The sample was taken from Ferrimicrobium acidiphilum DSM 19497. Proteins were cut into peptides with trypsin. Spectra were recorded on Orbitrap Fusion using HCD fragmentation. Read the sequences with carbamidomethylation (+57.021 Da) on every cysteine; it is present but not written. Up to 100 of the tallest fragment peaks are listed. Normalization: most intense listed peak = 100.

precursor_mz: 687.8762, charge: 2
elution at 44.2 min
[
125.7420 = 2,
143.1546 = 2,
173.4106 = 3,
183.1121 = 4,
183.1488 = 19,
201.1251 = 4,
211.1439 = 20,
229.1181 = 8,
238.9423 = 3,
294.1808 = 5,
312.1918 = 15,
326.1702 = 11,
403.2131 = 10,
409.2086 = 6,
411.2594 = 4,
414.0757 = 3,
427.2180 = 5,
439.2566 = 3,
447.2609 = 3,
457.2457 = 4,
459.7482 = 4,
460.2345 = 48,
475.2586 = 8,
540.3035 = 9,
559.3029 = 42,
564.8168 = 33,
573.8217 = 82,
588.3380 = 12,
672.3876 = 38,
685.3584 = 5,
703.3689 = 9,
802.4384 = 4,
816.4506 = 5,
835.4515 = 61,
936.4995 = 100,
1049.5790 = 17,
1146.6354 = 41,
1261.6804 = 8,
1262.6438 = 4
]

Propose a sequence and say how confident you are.
IDPLTYIVGPMR (very strong)

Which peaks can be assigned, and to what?
183.1488 = PL-CO internal | 201.1251 = a2 | 211.1439 = PL internal | 229.1181 = b2 | 294.1808 = PLT-H2O internal | 312.1918 = PLT internal | 326.1702 = b3 | 403.2131 = y3 | 411.2594 = a4 | 427.2180 = DPLT internal | 439.2566 = b4 | 459.7482 = y8-H2O++ | 460.2345 = y4 | 475.2586 = PLTY internal | 540.3035 = b5 | 559.3029 = y5 | 564.8168 = y10-H2O++ | 573.8217 = y10++ | 588.3380 = PLTYI internal | 672.3876 = y6 | 685.3584 = b6-H2O | 703.3689 = b6 | 816.4506 = b7 | 835.4515 = y7 | 936.4995 = y8 | 1049.5790 = y9 | 1146.6354 = y10

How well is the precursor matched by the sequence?
theoretical_mz=687.8761; error=+0.1 ppm.

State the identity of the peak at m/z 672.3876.
mz=672.3876; ion=y6; description=the last 6 residues (IVGPMR), charge 1+